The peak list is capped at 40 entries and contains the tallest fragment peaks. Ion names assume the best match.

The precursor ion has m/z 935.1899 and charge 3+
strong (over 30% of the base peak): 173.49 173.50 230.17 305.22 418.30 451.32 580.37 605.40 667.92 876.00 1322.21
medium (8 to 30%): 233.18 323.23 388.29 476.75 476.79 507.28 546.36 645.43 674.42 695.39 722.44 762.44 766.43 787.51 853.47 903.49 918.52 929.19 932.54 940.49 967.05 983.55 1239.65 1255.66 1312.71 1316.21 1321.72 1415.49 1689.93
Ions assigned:
451.32 y1
580.37 y2
695.39 y3
766.43 y4
853.47 y5
940.49 y6
1239.65 y9
418.30 b1
546.36 b2
674.42 b3
787.51 b4
667.92 b6^2
876.00 b10^2
932.54 b11^2
967.05 b12-H2O^2
929.19 p-H2O^3
305.22 tag ion
First choice: (tmtpro)-LQQLK(tmtpro)DETGELSSADEK(tmtpro)
Assignment confidence: 99%
Modified residues: a TMTpro tag on the N-terminus, a TMTpro tag on K5 and a TMTpro tag on K17; Molecular formula: C102[13C]21H206N24[15N]6O42; Monoisotopic mass: 2802.5433 Da; Precursor error: +1.6 ppm; Matched intensity: 43%; Protein: Regulator of nonsense transcripts 1 (Upf1, Q9EPU0); Residues: 583-599; Taxon: Mus musculus; Measured neutral mass: 2802.548 Da; Residues the ladder does not order: K5-D6, E7-T8, G9-E10

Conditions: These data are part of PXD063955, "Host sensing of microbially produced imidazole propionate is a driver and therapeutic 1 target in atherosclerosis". Sample origin: Mus musculus. For digestion, trypsin was used. Spectra from Orbitrap Fusion, fragmentation method HCD.